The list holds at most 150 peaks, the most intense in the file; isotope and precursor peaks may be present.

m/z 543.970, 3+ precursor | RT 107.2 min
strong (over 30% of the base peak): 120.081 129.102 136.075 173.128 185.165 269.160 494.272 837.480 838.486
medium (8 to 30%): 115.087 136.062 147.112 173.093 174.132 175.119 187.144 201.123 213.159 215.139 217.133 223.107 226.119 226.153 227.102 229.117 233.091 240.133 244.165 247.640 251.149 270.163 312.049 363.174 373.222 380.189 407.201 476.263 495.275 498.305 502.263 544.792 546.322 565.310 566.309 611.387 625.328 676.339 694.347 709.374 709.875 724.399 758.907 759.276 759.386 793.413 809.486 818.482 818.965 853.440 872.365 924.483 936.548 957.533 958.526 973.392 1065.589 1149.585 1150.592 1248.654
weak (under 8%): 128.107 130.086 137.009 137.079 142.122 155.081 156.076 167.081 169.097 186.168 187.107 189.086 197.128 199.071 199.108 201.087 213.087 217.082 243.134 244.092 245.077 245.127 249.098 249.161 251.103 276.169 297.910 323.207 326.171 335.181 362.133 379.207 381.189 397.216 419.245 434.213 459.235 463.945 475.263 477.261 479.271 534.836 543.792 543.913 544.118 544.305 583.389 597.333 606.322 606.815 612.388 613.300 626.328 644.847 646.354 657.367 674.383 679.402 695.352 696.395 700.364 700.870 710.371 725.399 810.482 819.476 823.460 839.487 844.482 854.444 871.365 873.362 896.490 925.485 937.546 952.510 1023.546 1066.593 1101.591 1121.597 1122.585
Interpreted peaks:
- y2, 269.160
- y3, 397.216
- y4, 494.272
- y4++, 247.640
- y5, 565.310
- y6, 694.347
- y7, 793.413
- y11++, 644.847
- y12++, 709.374
- y13++, 758.907
- b2, 213.159
- b4, 498.305
- b5, 611.387
- b7, 837.480
- b7++, 419.245
- b8, 936.548
- b9, 1065.589
- y2-H2O, 251.149
- y3-H2O, 379.207
- y3-NH3, 380.189
- y4-H2O, 476.263
- y6-H2O, 676.339
- y12-H2O++, 700.364
- a2, 185.165
- a5, 583.389
- a7, 809.486
- PEV internal, 326.171
- PQH internal, 363.174
- APQH internal, 434.213
- a2 13C, 186.168
- y2 13C, 270.163
- y3-NH3 13C, 381.189
- y4 13C, 495.275
- y5 13C, 566.309
- b5 13C, 612.388
- y6 13C, 695.352
- y12-H2O++ 13C, 700.870
- y12++ 13C, 709.875
- y12++ 13C2, 710.371
- b7 13C, 838.486
- b7 13C2, 839.487
- b8 13C, 937.546
- b9 13C, 1066.593
Top candidate: LVERLPEVEAPQHL [99%]
Modifications: none; Calculated mass: 1628.8886 Da; Intensity explained: 40%; Bond coverage: 11 of 13; Order not shown by the fragments: P6-E7, H13-L14

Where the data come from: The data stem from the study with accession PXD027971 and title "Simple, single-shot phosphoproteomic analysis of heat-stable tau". Species listed for the study: Macaca mulatta and Rattus norvegicus. Experimental condition: material: dorsolateral prefrontal cortex; time: 25.3 years of age; age group: aged; extract: heat-stable fraction, total lysate (unenriched). The protease used was trypsin. Note that the instrument was Q Exactive.